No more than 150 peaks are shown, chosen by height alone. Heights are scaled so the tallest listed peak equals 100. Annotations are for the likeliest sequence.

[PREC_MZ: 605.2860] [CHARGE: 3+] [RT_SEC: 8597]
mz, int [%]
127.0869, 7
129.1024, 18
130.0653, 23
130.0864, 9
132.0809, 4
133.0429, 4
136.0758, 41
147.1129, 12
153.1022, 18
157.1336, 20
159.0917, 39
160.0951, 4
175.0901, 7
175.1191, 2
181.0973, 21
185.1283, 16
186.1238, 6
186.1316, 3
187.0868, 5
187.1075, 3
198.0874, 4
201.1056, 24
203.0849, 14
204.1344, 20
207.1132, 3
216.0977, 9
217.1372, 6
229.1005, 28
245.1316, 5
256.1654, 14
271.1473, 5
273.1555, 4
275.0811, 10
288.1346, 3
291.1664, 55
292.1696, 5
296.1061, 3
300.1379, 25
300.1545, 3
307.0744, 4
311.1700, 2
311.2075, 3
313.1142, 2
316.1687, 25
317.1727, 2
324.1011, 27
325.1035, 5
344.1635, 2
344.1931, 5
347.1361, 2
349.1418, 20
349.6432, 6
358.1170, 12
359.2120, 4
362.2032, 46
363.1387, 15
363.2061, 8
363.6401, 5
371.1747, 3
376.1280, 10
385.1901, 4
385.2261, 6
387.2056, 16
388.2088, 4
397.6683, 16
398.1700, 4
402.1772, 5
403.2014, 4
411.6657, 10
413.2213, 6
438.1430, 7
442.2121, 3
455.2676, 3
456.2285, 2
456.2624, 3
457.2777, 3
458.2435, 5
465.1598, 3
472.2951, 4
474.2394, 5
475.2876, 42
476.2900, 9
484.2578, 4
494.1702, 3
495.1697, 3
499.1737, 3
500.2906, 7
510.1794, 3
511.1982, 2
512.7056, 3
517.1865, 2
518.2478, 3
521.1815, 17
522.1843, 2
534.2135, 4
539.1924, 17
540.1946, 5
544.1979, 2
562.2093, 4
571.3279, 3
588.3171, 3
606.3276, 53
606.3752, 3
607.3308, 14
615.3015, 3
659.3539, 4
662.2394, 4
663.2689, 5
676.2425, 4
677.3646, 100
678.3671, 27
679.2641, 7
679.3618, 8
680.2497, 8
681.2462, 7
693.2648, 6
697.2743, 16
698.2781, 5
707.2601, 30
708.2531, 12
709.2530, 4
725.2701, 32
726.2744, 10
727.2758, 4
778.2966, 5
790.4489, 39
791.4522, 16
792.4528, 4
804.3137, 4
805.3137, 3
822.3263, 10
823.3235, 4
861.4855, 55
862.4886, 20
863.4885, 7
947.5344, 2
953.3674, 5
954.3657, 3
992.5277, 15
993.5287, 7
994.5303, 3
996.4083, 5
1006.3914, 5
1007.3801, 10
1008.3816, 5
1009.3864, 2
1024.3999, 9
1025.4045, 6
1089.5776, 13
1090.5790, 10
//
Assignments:
147.1129,y1
204.1344,y2
291.1664,y3
362.2032,y4
475.2876,y5
677.3646,y7
790.4489,y8
861.4855,y9
992.5277,y10
1089.5776,y11
324.1011,b2
438.1430,b3
539.1924,b4
725.2701,b5
822.3263,b6
953.3674,b7
1024.3999,b8
129.1024,y1-H2O
130.0864,y1-NH3
186.1238,y2-H2O
187.1075,y2-NH3
273.1555,y3-H2O
344.1931,y4-H2O
457.2777,y5-H2O
588.3171,y6-H2O
659.3539,y7-H2O
521.1815,b4-H2O
707.2601,b5-H2O
804.3137,b6-H2O
1006.3914,b8-H2O
1007.3801,b8-NH3
296.1061,a2
511.1982,a4
697.2743,a5
996.4083,a8
157.1336,internal AI-CO
175.0901,internal MA-CO
185.1283,internal AI
198.0874,internal NT-H2O
201.1056,internal PM-CO
203.0849,internal MA
216.0977,internal NT
217.1372,internal ML-CO
229.1005,internal PM
245.1316,internal ML
256.1654,internal AIA
275.0811,internal C[+57.0215]N
288.1346,internal TW
300.1379,internal PMA
316.1687,internal MAI
358.1170,internal C[+57.0215]NT-H2O
376.1280,internal C[+57.0215]NT
385.1901,internal TWP
387.2056,internal MAIA
402.1772,internal NTW
403.2014,internal MLAS
413.2213,internal PMAI
484.2578,internal PMAIA
562.2093,internal C[+57.0215]NTW
615.3015,internal PMAIAM
133.0429,imm(C(cam))
136.0758,imm(Y)
159.0917,imm(W)
160.0951,imm(W) 13C
186.1316,internal AI 13C
292.1696,y3 13C
317.1727,internal MAI 13C
325.1035,b2 13C
363.2061,y4 13C
388.2088,internal MAIA 13C
476.2900,y5 13C
522.1843,b4-H2O 13C
540.1946,b4 13C
678.3671,y7 13C
698.2781,a5 13C
726.2744,b5 13C
727.2758,b5 13C2
791.4522,y8 13C
792.4528,y8 13C2
805.3137,b6-H2O 13C
823.3235,b6 13C
862.4886,y9 13C
863.4885,y9 13C2
954.3657,b7 13C
993.5287,y10 13C
994.5303,y10 13C2
1008.3816,b8-NH3 13C
1009.3864,b8-NH3 13C2
1025.4045,b8 13C
1090.5790,y11 13C
Peptide: YC[+57.0215]NTWPMAIAMLASGK
Confidence: 99%
Runners-up: n/a
Modified residues: carbamidomethylation on C2 | Explained intensity: 75% | Bonds covered: 13 of 15 | Source protein: Sorbitol dehydrogenase (sord, A0A8P4KBR3) | Protein positions: 301-316 | Precursor neutral mass: 1812.836 Da | Order taken from the database: Y1-C2, A10-M11

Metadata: Taxon: Dicentrarchus labrax. Digest: trypsin. Data acquired on Q Exactive.